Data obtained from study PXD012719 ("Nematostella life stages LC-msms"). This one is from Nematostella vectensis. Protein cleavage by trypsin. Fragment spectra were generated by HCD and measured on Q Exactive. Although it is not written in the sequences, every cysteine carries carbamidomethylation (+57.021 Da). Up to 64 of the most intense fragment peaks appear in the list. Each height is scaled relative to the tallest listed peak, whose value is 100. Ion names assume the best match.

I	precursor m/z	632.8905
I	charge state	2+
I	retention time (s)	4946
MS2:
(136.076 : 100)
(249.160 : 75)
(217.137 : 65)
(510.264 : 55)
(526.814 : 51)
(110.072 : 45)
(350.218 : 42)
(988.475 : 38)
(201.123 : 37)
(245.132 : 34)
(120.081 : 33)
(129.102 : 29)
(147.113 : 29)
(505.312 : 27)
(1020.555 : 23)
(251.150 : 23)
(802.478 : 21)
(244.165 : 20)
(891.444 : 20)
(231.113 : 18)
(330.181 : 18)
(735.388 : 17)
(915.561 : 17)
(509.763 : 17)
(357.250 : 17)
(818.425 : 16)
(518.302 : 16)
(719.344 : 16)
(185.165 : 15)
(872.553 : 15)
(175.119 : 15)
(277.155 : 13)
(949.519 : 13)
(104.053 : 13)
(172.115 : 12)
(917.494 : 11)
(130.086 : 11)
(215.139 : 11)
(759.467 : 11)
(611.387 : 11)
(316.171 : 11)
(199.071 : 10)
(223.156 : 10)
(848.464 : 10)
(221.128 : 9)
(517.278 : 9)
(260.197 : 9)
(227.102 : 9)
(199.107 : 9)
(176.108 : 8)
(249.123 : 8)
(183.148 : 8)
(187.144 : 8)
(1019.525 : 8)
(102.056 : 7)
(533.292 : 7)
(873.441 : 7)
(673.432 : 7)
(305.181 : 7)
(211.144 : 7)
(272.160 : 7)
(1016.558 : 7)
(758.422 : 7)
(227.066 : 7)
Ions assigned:
- y(1) +R, 175.119
- y(5), 673.432
- y(6) +E, 802.478
- y(7) +L, 915.561
- y(8) 2+ +H, 526.814
- b(3) +VIH, 350.218
- y(8)-NH3 2+, 518.302
- a(2), 185.165
- imm E, 102.056
- imm H, 110.072
Best hit: VIHLETLLK[Carbamyl]R (strong)
PTMs: carbamylation on K9
Chemical formula: C57H101N17O15
Monoisotopic mass: 1263.7663 Da
Precursor mass error: +0.1 ppm
Backbone bonds with an ion: 5 of 9
Observed mass: 1263.766 Da
Order not fixed by the main ion series: V1-I2, T6-K9